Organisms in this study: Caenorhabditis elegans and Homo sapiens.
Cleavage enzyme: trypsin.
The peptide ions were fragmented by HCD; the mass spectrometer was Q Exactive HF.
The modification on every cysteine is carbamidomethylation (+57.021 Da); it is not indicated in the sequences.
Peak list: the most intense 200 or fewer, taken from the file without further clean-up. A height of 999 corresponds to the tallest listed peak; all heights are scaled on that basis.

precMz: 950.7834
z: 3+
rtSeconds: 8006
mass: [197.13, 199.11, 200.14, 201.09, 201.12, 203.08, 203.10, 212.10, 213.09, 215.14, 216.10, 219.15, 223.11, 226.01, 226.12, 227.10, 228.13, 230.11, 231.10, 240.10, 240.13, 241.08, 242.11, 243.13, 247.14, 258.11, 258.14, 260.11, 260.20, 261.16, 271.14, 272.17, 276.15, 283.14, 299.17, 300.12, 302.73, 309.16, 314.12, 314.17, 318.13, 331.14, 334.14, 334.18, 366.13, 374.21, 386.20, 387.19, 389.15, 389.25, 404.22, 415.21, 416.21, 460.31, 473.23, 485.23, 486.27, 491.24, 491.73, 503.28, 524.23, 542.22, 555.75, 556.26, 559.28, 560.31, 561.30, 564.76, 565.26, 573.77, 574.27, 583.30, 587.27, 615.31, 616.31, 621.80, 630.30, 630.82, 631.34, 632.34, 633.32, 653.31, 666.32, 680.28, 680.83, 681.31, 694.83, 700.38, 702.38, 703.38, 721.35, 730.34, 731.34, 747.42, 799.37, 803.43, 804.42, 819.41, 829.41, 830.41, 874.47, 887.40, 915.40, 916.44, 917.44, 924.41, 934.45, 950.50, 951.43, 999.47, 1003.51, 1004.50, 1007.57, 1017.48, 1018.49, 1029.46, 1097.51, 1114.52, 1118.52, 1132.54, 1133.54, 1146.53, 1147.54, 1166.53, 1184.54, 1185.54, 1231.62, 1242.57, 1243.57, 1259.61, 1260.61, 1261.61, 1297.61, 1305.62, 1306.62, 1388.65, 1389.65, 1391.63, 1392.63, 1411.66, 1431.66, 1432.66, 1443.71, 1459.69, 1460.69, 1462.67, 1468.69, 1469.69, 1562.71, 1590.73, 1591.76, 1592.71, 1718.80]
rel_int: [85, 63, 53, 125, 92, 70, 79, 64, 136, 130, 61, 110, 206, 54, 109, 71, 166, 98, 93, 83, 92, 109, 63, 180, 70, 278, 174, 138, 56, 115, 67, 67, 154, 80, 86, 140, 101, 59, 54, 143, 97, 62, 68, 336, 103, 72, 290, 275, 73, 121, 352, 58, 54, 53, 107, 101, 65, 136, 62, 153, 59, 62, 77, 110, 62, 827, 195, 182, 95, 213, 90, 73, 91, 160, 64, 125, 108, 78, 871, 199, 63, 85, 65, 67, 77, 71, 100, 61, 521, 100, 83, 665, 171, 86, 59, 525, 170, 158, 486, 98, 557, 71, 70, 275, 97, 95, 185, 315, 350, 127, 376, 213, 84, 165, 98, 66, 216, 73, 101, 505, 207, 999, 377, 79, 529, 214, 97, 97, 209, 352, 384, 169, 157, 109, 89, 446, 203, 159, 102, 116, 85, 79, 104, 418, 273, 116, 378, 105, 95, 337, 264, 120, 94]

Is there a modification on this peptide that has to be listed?
No, none to report.

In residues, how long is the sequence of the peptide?
The peptide has 26 residues.

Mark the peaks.
276.15 [y2] | 404.22 [y3] | 503.28 [y4] | 560.31 [y5] | 631.34 [y6] | 702.38 [y7] | 803.43 [y8] | 874.47 [y9] | 1003.51 [y10] | 1132.54 [y11] | 1260.61 [y12] | 1391.63 [y13] | 1462.67 [y14] | 1118.52 [y21++] | 486.27 [b4] | 615.31 [b5] | 730.34 [b6] | 829.41 [b7] | 415.21 [b7++] | 916.44 [b8] | 1017.48 [b9] | 1146.53 [b10] | 573.77 [b10++] | 1259.61 [b11] | 630.30 [b11++] | 1388.65 [b12] | 694.83 [b12++] | 1459.69 [b13] | 1590.73 [b14] | 1718.80 [b15] | 924.41 [b16++] | 258.14 [y2-H2O] | 386.20 [y3-H2O] | 387.19 [y3-NH3] | 1114.52 [y11-H2O] | 1243.57 [y12-NH3] | 999.47 [b9-H2O] | 564.76 [b10-H2O++] | 1242.57 [b11-NH3] | 621.80 [b11-NH3++] | 721.35 [b13-H2O++] | 915.40 [b16-H2O++] | 1231.62 [a11] | 200.14 [VQ-CO internal] | 201.09 [EA internal] | 203.08 [AM internal] | 203.10 [TE-CO internal] | 213.09 [TE-H2O internal] | 215.14 [EI-CO internal] | 228.13 [VQ internal] | 230.11 [QE-CO internal] | 231.10 [TE internal] | 240.10 [QE-H2O internal] | 243.13 [EI internal] | 258.11 [QE internal] | 260.11 [MQ internal] | 299.17 [AAGV internal] | 300.12 [STE-H2O internal] | 314.17 [IEA internal] | 318.13 [STE internal] | 389.15 [MQE internal] | 565.26 [b10-H2O++ isotope] | 574.27 [b10++ isotope] | 616.31 [b5 isotope] | 632.34 [y6 isotope] | 703.38 [y7 isotope] | 830.41 [b7 isotope] | 917.44 [b8 isotope] | 1133.54 [y11 isotope] | 1147.54 [b10 isotope] | 1261.61 [y12 isotope] | 1389.65 [b12 isotope] | 1392.63 [y13 isotope] | 1460.69 [b13 isotope]

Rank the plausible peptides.
LRDTEDVSTEIEAMQEEATAAGVQEK [confident]

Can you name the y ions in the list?
y2, y3, y4, y5, y6, y7, y8, y9, y10, y11, y12, y13, y14 and y21.

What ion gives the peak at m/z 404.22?
The ion at m/z 404.22 is y3, corresponding to the last 3 residues (QEK), charge 1+.

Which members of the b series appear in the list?
b4, b5, b6, b7, b8, b9, b10, b11, b12, b13, b14, b15 and b16.

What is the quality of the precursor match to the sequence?
The calculated m/z is 950.7818, so the error is +1.7 ppm.